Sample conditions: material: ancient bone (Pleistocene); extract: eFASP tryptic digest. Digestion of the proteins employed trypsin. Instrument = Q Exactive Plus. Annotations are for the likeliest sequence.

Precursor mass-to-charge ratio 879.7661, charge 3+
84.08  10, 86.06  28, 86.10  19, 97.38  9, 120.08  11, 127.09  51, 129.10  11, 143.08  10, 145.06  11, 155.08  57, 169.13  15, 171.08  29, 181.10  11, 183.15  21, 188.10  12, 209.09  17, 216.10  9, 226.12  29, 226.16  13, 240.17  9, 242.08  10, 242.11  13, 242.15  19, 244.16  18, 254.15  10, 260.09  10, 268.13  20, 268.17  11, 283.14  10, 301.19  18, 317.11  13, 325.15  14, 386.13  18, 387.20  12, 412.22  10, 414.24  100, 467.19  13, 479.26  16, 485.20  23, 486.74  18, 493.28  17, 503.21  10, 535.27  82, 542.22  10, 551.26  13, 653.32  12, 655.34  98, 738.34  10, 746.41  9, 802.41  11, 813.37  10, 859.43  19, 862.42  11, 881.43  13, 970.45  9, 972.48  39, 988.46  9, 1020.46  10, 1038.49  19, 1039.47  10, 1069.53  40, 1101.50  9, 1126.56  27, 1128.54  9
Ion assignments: -
Proposed peptides: unknown
Measured neutral mass: 2636.276 Da